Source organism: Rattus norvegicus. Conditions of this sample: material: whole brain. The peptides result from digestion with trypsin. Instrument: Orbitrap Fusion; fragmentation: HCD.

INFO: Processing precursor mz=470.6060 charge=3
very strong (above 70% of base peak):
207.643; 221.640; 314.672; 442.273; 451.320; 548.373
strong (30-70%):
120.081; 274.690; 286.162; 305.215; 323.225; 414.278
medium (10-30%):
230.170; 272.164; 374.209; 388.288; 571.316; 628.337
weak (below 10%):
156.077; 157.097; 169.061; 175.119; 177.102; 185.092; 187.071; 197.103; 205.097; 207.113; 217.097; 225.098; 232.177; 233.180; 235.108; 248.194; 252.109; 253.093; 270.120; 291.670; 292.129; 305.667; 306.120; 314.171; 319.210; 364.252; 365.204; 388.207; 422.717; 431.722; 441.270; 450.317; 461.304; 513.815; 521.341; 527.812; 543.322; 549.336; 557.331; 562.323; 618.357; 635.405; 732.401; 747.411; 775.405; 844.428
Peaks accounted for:
b3++	314.67
y1	451.32
b1	442.27
y2	548.37
b1++	221.64
immonium F	120.08
b2++	286.16
y2++	274.69
tag ion	305.22
a1	414.28
b3	628.34
b2	571.32
y3	635.41
int(GF-CO)	177.10
a4	747.41
int(SP-CO)	157.10
b3-H2O++	305.67
b5-H2O++	422.72
int(EG)	187.07
int(EG-H2O)	169.06
int(FS)	235.11
int(FS-H2O)	217.10
int(FS-CO)	207.11
a2	543.32
b4++	388.21
b4	775.41
int(GFS)	292.13
int(GF)	205.10
b5++	431.72
b5-H2O	844.43
int(SP)	185.09
Top hit: (tmtpro)-HEGFSPK(tmtpro), very high, 99%
Calculated mass: 1408.7960 Da | Precursor mass error: +0.1 ppm | Matched intensity: 72% | Cleavages seen: 6 of 6 | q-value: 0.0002 | Observed mass: 1408.796 Da | Order not fixed by the main ion series: none